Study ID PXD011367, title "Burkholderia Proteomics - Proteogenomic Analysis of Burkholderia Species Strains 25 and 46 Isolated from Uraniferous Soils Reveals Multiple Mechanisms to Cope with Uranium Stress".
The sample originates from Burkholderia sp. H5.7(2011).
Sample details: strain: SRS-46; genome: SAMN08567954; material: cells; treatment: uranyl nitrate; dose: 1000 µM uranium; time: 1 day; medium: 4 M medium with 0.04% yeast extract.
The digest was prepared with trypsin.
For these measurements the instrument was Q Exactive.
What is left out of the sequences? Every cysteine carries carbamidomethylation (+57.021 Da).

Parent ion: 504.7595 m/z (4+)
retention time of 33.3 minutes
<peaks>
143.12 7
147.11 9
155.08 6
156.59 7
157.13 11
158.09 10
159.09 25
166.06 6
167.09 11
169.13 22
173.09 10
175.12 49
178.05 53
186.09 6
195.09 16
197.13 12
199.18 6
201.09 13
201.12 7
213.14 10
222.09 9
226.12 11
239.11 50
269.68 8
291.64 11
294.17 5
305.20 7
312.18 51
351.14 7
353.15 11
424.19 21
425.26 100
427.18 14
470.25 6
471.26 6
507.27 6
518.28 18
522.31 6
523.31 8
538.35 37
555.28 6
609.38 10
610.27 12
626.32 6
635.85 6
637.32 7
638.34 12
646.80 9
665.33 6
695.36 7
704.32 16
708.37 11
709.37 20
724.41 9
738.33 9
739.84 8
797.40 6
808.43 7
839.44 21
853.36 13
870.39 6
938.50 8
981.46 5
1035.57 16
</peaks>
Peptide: THNAWQDKPVDDALLHR (99%)
Modified residues: none; Formula: C88H134N28O27; Monoisotopic mass: 2014.9973 Da; Bonds covered: 15 of 16; Residues the ladder does not order: T1-H2
Matched peaks:
175.12  y1+
312.18  y2+
156.59  y2++
425.26  y3+
213.14  y3++
538.35  y4+
269.68  y4++
609.38  y5+
305.20  y5++
724.41  y6+
839.44  y7+
938.50  y8+
1035.57  y9+
518.28  y9++
239.11  b2+
353.15  b3+
424.19  b4+
610.27  b5+
738.33  b6+
853.36  b7+
427.18  b7++
981.46  b8+
646.80  b11++
704.32  b12++
739.84  b13++
158.09  y1-NH3+
294.17  y2-H2O+
695.36  y12-NH3++
169.13  PV-CO internal
186.09  NA internal
197.13  PV internal
159.09  W immonium